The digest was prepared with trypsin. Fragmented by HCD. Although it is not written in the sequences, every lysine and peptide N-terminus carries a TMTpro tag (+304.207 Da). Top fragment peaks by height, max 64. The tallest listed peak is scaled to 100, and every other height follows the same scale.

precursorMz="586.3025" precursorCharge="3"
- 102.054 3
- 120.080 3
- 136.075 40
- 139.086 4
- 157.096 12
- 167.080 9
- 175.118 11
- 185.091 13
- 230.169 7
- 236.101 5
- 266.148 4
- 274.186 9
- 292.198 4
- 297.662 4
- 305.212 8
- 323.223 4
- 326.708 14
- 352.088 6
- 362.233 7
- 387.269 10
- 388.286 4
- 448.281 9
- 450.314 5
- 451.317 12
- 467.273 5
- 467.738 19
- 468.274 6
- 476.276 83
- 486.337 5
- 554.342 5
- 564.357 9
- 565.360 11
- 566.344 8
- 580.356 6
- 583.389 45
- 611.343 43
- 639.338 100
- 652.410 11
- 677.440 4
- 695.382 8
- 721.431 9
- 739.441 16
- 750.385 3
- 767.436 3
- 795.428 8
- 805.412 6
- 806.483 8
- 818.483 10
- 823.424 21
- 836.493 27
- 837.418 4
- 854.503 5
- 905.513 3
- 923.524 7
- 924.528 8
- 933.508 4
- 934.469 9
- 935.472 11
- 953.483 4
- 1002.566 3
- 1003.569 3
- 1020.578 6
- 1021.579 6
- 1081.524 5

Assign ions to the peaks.
immonium Y at 136.075, internal PS-28 at 157.096, internal PS-18 at 167.080, y1 at 175.118, internal PS at 185.091, y2 at 274.186, y5^2+ at 292.198, whole tag at 305.212, y6-98^2+ at 326.708, internal PSS[+79.9663] at 352.088, b1 at 362.233, y3 at 387.269, a2 at 448.281, y8^2+ at 467.738, b2 at 476.276, y4 at 486.337, y5 at 583.389, a3 at 611.343, b3 at 639.338, y6-98 at 652.410, y7-98 at 739.441, y6 at 750.385, a5 at 795.428, b5-18 at 805.412, b5 at 823.424, y8-98 at 836.493, y7 at 837.418, y9-98 at 923.524, y9-98 13C at 924.528, y8 at 934.469, y8 13C at 935.472, y10-98 at 1020.578, y10-98 13C at 1021.579

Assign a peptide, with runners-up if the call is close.
GNYPSPSS[+79.9663]PVIVR, very strong, 99%

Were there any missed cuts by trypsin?
Count: 0.

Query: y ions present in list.
y1, y2, y3, y4, y5, y6, y7 and y8.